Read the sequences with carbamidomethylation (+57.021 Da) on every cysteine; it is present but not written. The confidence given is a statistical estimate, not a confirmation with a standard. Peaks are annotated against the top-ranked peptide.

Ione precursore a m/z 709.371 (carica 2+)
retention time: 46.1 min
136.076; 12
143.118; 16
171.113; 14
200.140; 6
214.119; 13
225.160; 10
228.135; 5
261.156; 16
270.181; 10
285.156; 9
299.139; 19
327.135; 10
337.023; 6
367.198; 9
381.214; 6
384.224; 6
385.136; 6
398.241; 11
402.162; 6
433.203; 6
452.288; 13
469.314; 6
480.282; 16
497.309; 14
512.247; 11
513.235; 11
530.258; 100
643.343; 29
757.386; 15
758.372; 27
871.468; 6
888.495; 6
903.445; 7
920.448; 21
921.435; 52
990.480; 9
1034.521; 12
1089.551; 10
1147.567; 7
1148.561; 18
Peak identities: 261.16 = y2+ +NK; 433.20 = y4+ +GD; 530.26 = y5+ +P; 643.34 = y6+ +L; 758.37 = y7+ +N[+0.9840]; 921.44 = y8+ +Y; 1034.52 = y9+ +L; 1148.56 = y10+ +N; 171.11 = b2+ +GL; 270.18 = b3+ +V; 384.22 = b4+ +N; 497.31 = b5+ +L; 512.25 = y5-H2O+; 513.24 = y5-NH3+; 367.20 = b4-NH3+; 480.28 = b5-NH3+; 757.39 = b7-H2O+; 143.12 = a2+; 469.31 = a5+; 200.14 = internal-NL-CO; 214.12 = internal-VN; 228.14 = internal-NL; 136.08 = imm Y
What it could be:
1. GLVNLYN[+0.9840]LPGDNK - very high, 99%
Elemental formula: C63H100N16O21 | Monoisotopic mass: 1416.7249 Da | Intensity explained: 72% | Neutral mass: 1416.727 Da | Stretches of unproven order: G1-L2, G10-D11, N12-K13

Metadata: The sample under study is from Homo sapiens. Peptides were produced with trypsin as the protease. Ions fragmented via HCD.